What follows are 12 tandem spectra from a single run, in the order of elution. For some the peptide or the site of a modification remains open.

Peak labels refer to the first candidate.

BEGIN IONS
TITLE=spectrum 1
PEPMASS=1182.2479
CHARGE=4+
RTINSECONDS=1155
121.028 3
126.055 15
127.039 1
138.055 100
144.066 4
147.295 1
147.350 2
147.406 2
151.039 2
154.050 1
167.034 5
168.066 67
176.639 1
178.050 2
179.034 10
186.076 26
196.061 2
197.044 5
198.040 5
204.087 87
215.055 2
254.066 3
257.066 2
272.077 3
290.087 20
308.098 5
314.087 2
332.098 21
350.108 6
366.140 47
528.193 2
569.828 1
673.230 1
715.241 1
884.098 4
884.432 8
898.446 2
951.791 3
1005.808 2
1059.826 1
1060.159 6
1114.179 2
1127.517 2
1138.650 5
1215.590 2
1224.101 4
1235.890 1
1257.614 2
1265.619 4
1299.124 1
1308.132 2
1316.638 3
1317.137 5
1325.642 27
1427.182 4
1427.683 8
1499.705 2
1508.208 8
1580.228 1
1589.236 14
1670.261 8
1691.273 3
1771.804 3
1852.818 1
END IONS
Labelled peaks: -
Leading candidate: no confident match

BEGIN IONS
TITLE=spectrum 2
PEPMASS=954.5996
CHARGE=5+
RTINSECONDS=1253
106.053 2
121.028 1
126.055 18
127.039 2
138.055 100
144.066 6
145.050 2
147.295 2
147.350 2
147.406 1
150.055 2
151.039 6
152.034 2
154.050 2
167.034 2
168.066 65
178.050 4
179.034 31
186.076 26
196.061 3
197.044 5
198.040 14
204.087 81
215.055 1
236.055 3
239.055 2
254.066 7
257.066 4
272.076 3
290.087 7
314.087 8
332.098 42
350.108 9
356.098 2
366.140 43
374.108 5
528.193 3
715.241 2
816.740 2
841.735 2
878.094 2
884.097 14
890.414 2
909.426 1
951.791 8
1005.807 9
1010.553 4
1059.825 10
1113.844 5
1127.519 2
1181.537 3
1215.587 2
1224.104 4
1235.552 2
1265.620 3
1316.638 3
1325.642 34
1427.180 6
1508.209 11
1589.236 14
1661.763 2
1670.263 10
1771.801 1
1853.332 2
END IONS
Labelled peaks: -
Leading candidate: unknown

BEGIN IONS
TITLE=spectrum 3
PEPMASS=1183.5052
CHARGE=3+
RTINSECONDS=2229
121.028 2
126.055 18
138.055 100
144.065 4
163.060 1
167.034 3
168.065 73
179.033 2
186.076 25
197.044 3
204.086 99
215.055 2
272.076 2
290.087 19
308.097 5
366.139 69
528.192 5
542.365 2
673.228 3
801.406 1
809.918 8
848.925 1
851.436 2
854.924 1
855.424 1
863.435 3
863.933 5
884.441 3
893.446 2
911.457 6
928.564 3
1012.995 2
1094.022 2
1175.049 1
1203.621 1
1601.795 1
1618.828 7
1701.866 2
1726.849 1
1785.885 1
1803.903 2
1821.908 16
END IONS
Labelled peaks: -
Leading candidate: not identified

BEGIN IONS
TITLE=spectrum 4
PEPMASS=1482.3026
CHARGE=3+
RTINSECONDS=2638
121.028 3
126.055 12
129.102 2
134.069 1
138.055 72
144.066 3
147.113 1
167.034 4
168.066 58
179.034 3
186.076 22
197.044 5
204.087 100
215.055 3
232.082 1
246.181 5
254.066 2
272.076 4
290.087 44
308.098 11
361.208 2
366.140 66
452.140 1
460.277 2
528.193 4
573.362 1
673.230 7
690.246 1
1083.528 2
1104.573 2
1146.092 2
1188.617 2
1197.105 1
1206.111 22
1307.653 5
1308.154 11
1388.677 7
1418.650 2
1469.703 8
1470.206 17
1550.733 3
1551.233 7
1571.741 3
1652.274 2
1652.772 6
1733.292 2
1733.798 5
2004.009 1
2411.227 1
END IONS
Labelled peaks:
  147.113 y1+ +K
  246.181 y2+ +V
  361.208 y3+ +D
  460.277 y4+ +V
  573.362 y5+ +I
  129.102 y1-H2O+
  138.055 oxonium HexNAc fragment
  144.066 oxonium HexNAc fragment
  168.066 oxonium HexNAc-2H2O
  186.076 oxonium HexNAc-H2O
  204.087 oxonium HexNAc
  290.087 oxonium NeuGc-H2O
  308.098 oxonium NeuGc
  366.140 oxonium HexHexNAc
  528.193 oxonium Hex2HexNAc
  1104.573 Y0++
  1206.111 Y1++
  1307.653 Y2++
  1388.677 Y3++
  1469.703 Y4++
  1550.733 Y5++
  2411.227 Y1+
  1308.154 Y2++ isotope
  1470.206 Y4++ isotope
  1551.233 Y5++ isotope
Leading candidate: IN(+2236.76)VSYTGERPSSNMVIVDVK (high, 90%)
Calculated monoisotopic mass: 4443.8879 Da; Error: -0.4 ppm; Backbone bonds with an ion: 5 of 19; Stretches of unproven order: I1-V15

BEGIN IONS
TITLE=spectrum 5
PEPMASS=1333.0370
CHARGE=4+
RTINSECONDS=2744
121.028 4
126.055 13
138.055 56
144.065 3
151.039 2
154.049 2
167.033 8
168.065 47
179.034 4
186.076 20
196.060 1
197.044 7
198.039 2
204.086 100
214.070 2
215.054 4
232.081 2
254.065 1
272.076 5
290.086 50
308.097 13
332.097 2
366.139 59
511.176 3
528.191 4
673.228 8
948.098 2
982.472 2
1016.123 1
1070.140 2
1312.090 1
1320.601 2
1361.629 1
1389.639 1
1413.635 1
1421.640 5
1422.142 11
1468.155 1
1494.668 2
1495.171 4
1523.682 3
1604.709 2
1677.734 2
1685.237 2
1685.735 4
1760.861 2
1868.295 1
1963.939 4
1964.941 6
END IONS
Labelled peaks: -
Leading candidate: no peptide assigned

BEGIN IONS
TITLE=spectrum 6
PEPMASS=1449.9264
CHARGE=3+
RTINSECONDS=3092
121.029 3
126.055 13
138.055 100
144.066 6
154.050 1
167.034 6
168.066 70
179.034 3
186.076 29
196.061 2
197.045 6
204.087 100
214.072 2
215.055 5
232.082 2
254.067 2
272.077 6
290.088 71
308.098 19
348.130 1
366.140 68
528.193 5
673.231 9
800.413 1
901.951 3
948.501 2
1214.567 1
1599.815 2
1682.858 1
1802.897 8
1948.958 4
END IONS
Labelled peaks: -
Leading candidate: unidentified

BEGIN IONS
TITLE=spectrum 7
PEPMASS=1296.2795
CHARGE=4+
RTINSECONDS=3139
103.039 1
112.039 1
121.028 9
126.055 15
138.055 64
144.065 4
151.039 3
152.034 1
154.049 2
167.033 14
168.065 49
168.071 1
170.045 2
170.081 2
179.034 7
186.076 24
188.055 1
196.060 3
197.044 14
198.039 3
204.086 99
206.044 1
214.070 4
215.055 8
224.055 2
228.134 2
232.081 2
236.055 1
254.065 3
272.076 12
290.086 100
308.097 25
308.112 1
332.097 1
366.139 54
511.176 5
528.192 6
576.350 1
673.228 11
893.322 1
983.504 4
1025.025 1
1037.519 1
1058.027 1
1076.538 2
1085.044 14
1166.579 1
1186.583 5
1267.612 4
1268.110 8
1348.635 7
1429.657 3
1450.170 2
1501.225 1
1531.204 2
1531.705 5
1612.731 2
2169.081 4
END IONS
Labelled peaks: -
Leading candidate: unidentified

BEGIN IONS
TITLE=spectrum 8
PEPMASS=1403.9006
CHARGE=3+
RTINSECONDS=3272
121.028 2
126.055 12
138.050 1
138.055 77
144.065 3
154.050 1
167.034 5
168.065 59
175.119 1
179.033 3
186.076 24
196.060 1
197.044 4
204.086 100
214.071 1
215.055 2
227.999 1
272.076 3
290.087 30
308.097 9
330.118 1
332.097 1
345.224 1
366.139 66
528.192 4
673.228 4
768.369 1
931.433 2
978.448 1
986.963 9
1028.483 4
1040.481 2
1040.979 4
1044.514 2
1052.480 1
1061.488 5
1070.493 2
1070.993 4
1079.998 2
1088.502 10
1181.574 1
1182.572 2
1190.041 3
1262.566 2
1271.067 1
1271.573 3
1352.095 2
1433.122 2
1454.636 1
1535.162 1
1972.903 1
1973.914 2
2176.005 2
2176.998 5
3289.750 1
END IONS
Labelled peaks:
  175.119 y1+ +R
  345.224 y3+ +VA
  768.369 y6+ +MYE
  931.433 y7+ +Y
  1044.514 y8+ +L
  1181.574 y9+ +H
  138.055 oxonium HexNAc fragment
  144.065 oxonium HexNAc fragment
  168.065 oxonium HexNAc-2H2O
  186.076 oxonium HexNAc-H2O
  204.086 oxonium HexNAc
  290.087 oxonium NeuGc-H2O
  308.097 oxonium NeuGc
  366.139 oxonium HexHexNAc
  528.192 oxonium Hex2HexNAc
  986.963 Y0++
  1088.502 Y1++
  1190.041 Y2++
  1271.067 Y3++
  1352.095 Y4++
  1433.122 Y5++
  1972.903 Y0+
  2176.005 Y1+
  1271.573 Y3++ isotope
  1973.914 Y0+ isotope
  2176.998 Y1+ isotope
Leading candidate: N(+2236.76)NSESFLHLYMYEVAR (high, 90%)
Calculated monoisotopic mass: 4208.6772 Da; Error: +0.7 ppm; Backbone bonds with an ion: 6 of 15; Stretches of unproven order: N1-L7, M11-E13, V14-A15

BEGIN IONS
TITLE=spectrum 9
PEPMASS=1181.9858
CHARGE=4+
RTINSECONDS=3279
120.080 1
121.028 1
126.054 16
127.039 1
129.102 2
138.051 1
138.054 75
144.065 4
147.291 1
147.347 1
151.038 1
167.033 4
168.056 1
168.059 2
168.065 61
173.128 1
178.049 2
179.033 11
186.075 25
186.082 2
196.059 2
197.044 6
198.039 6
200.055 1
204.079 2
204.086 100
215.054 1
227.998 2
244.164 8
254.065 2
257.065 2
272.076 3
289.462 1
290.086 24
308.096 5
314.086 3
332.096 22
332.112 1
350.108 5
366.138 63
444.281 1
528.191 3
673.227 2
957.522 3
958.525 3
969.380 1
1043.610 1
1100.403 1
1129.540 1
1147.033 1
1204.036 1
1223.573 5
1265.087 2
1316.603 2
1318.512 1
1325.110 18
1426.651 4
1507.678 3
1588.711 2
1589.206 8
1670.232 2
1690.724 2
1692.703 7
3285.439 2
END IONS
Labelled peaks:
  244.164 y2+ +PK
  444.281 y4+ +TV
  1100.403 b12+
  1318.512 b14+ +FA
  1692.703 b17+ +FQV
  129.102 a2+
  138.054 oxonium HexNAc fragment
  144.065 oxonium HexNAc fragment
  168.065 oxonium HexNAc-2H2O
  186.075 oxonium HexNAc-H2O
  204.086 oxonium HexNAc
  290.086 oxonium NeuGc-H2O
  308.096 oxonium NeuGc
  366.138 oxonium HexHexNAc
  528.191 oxonium Hex2HexNAc
  1223.573 Y0++
  1325.110 Y1++
  1426.651 Y2++
  1507.678 Y3++
  1588.711 Y4++
  120.080 immonium F
  1589.206 Y4++ isotope
Leading candidate: GVDSC(+57.02)HGDSGGAFAFQVPN(+2277.79)VTVPK with an M+1 precursor (high, 90%)
Calculated monoisotopic mass: 4722.9271 Da; Backbone bonds with an ion: 5 of 23; Stretches of unproven order: G1-A12, F13-A14, F15-V17, P18-V20, T21-V22, P23-K24

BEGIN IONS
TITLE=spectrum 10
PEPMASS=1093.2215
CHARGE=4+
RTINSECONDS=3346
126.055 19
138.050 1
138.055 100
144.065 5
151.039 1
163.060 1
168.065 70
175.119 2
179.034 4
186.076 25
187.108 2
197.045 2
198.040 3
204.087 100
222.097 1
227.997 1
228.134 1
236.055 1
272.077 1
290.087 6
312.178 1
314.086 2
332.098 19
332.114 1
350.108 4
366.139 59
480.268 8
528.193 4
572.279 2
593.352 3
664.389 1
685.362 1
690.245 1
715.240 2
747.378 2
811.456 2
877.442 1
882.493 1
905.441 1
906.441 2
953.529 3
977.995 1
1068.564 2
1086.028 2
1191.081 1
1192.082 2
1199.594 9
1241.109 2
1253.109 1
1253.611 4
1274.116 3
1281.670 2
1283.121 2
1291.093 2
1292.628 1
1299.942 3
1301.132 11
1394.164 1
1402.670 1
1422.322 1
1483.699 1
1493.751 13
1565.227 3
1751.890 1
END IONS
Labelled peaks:
  175.119 y1+ +R
  312.178 y2+ +H
  480.268 y4+ +PA
  593.352 y5+ +L
  664.389 y6+ +A
  811.456 y7+ +F
  882.493 y8+ +A
  953.529 y9+ +A
  1068.564 y10+ +D
  1281.670 y12+ +NV
  1493.751 y14+ +PD
  747.378 y14++
  977.995 y19++
  1086.028 y21++ +SE
  228.134 b2+ +NI
  905.441 b9+
  877.442 a9+
  138.055 oxonium HexNAc fragment
  144.065 oxonium HexNAc fragment
  168.065 oxonium HexNAc-2H2O
  186.076 oxonium HexNAc-H2O
  204.087 oxonium HexNAc
  366.139 oxonium HexHexNAc
  528.193 oxonium Hex2HexNAc
  1199.594 Y0++
  1301.132 Y1++
  1402.670 Y2++
  1483.699 Y3++
Leading candidate: NISEGFSGIPDNVDAAFALPAHR with an N-glycan of about 1972 Da, composition not settled (high, 90%)

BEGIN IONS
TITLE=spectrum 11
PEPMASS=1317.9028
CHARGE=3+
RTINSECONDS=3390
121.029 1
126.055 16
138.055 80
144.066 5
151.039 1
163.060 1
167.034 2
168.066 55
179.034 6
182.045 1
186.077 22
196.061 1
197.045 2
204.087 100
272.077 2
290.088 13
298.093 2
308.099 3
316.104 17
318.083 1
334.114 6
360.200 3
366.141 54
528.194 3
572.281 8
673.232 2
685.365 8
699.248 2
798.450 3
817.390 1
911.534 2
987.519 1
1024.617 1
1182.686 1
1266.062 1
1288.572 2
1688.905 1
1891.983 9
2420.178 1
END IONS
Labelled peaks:
  360.200 y3+ +QGR
  572.281 y5+ +PD
  685.365 y6+ +L
  798.450 y7+ +I
  911.534 y8+ +L
  1024.617 y9+ +L
  1182.686 y11+ +SA
  987.519 b10-NH3+
  138.055 oxonium HexNAc fragment
  144.066 oxonium HexNAc fragment
  168.066 oxonium HexNAc-2H2O
  186.077 oxonium HexNAc-H2O
  204.087 oxonium HexNAc
  366.141 oxonium HexHexNAc
  528.194 oxonium Hex2HexNAc
  1688.905 Y0+
  1891.983 Y1+
Leading candidate: YTGNASALLILPDQGR carrying about 2263 Da of N-glycan of unsettled composition (high, 90%)

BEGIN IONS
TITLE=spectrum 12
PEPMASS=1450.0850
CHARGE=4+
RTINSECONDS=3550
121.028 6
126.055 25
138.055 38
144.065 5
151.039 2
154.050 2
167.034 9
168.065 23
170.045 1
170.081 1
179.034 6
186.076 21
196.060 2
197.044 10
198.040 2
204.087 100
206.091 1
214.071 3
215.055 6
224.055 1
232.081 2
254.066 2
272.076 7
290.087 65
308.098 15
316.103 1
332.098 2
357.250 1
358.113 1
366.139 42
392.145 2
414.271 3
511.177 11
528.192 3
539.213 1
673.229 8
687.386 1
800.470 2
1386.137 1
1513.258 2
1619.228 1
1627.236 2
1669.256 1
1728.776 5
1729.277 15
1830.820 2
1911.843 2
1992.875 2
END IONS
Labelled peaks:
  357.250 y3+ +PLK
  414.271 y4+ +G
  687.386 y6+ +C(+57.02)I
  800.470 y7+ +L
  392.145 b3+ +FDE
  539.213 b4+ +F
  138.055 oxonium HexNAc fragment
  144.065 oxonium HexNAc fragment
  168.065 oxonium HexNAc-2H2O
  186.076 oxonium HexNAc-H2O
  204.087 oxonium HexNAc
  290.087 oxonium NeuGc-H2O
  308.098 oxonium NeuGc
  366.139 oxonium HexHexNAc
  528.192 oxonium Hex2HexNAc
  1627.236 Y0++
  1728.776 Y1++
  1729.277 Y1++ isotope
Leading candidate: FDEFFSQGC(+57.02)APGYEKN(+2543.85)STLC(+57.02)DLC(+57.02)IGPLK (high, 90%)
Calculated monoisotopic mass: 5796.3092 Da; Error: +0.3 ppm; Backbone bonds with an ion: 6 of 27; Stretches of unproven order: F1-E3, F5-D21, C23-I24, P26-K28

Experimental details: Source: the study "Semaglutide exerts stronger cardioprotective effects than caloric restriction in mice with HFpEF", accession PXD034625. Organism of origin: Mus musculus. Experimental condition: material: blood plasma. The protease used was trypsin. Dissociation method: HCD.